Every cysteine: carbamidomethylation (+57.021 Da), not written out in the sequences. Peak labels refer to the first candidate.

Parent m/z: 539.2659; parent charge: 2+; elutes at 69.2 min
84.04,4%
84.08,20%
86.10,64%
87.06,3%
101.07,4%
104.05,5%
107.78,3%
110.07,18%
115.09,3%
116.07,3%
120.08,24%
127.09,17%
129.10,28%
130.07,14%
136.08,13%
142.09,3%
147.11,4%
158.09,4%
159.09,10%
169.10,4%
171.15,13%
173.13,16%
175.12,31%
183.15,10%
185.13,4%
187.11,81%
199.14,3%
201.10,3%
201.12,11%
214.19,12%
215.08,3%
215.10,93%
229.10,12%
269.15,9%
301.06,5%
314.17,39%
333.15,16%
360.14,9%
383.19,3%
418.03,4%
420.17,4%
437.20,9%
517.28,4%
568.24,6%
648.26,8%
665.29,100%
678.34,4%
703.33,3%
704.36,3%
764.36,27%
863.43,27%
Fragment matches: [(175.12, "y1+ +R"), (437.20, "y3+ +MM"), (568.24, "y4+ +M"), (665.29, "y5+ +P"), (333.15, "y5++"), (764.36, "y6+ +V"), (863.43, "y7+ +V"), (215.10, "b2+ +DV"), (314.17, "b3+ +V"), (158.09, "y1-NH3+"), (420.17, "y3-NH3+"), (648.26, "y5-NH3+"), (187.11, "a2+"), (171.15, "internal VV-CO"), (199.14, "internal VV"), (201.10, "internal PM-CO"), (229.10, "internal PM"), (360.14, "internal PMM"), (104.05, "imm. M")]
Best match: DVVVPMMMR - confident, 99%
Intensity explained: 60%
Source protein: Selenide, water dikinase (DPMN_121294, A0A9D4GMZ0)
Protein's organism: Dreissena polymorpha
Measured neutral mass: 1076.517 Da
Order not shown by the fragments: D1-V2

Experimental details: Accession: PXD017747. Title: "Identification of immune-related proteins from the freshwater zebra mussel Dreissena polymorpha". Organism: Dreissena polymorpha. Proteolysis was carried out with trypsin. Data acquired on Q Exactive HF.